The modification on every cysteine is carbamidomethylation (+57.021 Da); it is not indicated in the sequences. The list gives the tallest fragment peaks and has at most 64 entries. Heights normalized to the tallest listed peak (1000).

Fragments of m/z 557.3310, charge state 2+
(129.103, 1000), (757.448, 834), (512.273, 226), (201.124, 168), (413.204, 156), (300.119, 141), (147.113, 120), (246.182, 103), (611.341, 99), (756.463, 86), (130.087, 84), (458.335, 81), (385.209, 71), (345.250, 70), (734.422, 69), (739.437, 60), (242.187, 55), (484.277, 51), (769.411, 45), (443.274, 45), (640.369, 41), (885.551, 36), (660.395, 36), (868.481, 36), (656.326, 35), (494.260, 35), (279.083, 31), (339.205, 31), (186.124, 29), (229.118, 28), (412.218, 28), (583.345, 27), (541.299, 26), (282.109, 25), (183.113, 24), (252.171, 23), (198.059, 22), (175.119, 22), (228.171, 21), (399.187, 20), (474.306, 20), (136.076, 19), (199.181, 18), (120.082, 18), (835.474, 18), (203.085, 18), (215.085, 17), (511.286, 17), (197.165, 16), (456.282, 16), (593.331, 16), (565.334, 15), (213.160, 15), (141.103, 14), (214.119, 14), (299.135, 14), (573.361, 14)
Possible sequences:
1. DLKPSN(deam)IVVK (confidence 99%)
Chemical formula: C50H88N12O16
Calculated mass: 1112.6441 Da
Precursor mass error: +3.0 ppm
Cleavages seen: 8 of 9
Observed mass: 1112.647 Da
Residues whose order the peaks leave open: D1-L2
Fragment matches: 129.103 = y1-H2O, 130.087 = y1-NH3, 147.113 = y1, 201.124 = a2, 213.160 = internal IV, 228.171 = y2-H2O, 229.118 = b2, 242.187 = internal LK, 246.182 = y2, 282.109 = internal PSN(deam)-H2O, 300.119 = internal PSN(deam), 339.205 = b3-H2O, 345.250 = y3, 385.209 = b7++, 413.204 = internal PSN(deam)I, 443.274 = y8++, 458.335 = y4, 484.277 = b9++, 512.273 = internal PSN(deam)IV, 541.299 = b5, 573.361 = y5, 611.341 = internal PSN(deam)IVV, 656.326 = b6, 660.395 = y6, 739.437 = y7-H2O, 757.448 = y7, 769.411 = b7, 868.481 = b8, 885.551 = y8

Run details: Sample source (organism): Homo sapiens. Protease: trypsin. How were the ions fragmented? By HCD.